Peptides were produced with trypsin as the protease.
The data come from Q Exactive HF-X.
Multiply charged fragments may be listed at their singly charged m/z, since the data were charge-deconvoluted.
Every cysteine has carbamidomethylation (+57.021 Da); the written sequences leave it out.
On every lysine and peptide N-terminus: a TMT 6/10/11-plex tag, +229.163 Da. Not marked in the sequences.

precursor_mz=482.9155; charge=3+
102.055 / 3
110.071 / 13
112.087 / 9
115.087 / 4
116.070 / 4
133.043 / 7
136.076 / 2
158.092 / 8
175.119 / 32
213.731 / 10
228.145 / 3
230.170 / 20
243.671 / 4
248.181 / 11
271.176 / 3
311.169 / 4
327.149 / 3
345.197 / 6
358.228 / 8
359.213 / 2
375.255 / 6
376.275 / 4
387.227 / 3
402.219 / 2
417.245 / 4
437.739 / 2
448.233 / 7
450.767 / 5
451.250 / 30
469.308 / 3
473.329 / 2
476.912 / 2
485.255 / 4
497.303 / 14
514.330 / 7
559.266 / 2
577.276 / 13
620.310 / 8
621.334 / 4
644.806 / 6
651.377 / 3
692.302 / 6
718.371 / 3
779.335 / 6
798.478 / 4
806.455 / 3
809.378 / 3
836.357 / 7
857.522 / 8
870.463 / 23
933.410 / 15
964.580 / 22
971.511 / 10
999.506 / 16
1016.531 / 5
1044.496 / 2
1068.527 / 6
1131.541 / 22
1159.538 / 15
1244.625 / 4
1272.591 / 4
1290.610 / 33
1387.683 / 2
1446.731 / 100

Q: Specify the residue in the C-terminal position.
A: Arginine (R).

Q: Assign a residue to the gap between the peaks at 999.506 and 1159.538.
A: A gap of 160.032 fits cysteine (C) with carbamidomethylation, residue mass 160.031.

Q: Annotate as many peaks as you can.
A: 102.055 = imm. E; 112.087 = imm. R-NH3; 133.043 = imm. C(cam); 158.092 = y1-NH3; 175.119 = y1; 230.170 = cleaved tag; 271.176 = y2-NH3; 358.228 = b1; 448.233 = y3; 476.912 = p-H2O^3+; 497.303 = b2-NH3; 514.330 = b2; 559.266 = y4-H2O; 577.276 = y4; 651.377 = b4-NH3; 692.302 = y5; 779.335 = y6; 836.357 = y7; 870.463 = b6; 933.410 = y8; 971.511 = a7; 999.506 = b7; 1131.541 = a8; 1159.538 = b8; 1446.731 = p

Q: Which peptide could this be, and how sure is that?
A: {"QRPGSDECLR": "almost certain"}

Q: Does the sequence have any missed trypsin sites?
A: Zero missed sites.

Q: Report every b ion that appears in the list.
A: b1, b2, b6, b7 and b8.

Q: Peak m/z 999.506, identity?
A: The ion observed at m/z 999.506 is b7. It represents the first 7 residues (QRPGSDE), charge 1+.